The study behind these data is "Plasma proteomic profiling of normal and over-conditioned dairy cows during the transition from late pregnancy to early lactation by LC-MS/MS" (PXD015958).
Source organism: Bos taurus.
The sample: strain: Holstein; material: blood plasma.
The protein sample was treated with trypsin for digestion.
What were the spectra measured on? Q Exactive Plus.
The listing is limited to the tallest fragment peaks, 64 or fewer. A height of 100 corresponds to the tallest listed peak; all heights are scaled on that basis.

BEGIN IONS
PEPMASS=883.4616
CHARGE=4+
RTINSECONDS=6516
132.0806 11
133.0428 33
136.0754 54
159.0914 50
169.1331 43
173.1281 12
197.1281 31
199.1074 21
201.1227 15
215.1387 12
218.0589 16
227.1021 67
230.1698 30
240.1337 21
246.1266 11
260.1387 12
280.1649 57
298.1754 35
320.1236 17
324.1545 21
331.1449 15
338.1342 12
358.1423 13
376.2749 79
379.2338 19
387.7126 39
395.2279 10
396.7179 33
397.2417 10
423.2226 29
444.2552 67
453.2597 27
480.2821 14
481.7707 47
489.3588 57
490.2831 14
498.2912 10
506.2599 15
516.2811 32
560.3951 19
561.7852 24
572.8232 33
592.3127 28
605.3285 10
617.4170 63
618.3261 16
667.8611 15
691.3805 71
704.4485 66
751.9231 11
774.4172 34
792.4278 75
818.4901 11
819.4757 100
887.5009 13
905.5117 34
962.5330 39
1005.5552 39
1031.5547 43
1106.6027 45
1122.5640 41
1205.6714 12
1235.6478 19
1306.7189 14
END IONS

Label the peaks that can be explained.
y1 +K[TMT6plex] (376.2749); y2 +L (489.3588); y3 +A (560.3951); y4 +G (617.4170); y5 +S (704.4485); y6 +N[Deamidated] (819.4757); y7 +W (1005.5552); y8 +T (1106.6027); y9 +V (1205.6714); y10 +T (1306.7189); y12++ +PV (751.9231); b4 (592.3127); b5 +V (691.3805); b6 +T (792.4278); b7 +L (905.5117); b8 +G (962.5330); b9 +C[Carbamidomethyl] (1122.5640); b10 +L (1235.6478); b6-H2O (774.4172); b7-H2O (887.5009); internal PV-CO (169.1331); internal TV-CO (173.1281); internal PV (197.1281); internal PE-CO (199.1074); internal TV (201.1227); internal TL (215.1387); internal GC[Carbamidomethyl] (218.0589); internal PE (227.1021); internal PVT-H2O (280.1649); internal PVT (298.1754); internal SSY-H2O (320.1236); internal PEP (324.1545); internal LGC[Carbamidomethyl] (331.1449); internal SSY (338.1342); internal MPE (358.1423); internal PVTV (397.2417); internal PEPV (423.2226); internal PVTVT (498.2912); immonium C(cam) (133.0428); immonium Y (136.0754); immonium W (159.0914); whole tag (230.1698)

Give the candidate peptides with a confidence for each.
1. [TMT6plex]-SSSTVTLGC[Carbamidomethyl]LVSSYMPEPVTVTWN[Deamidated]SGALK[TMT6plex] (firm)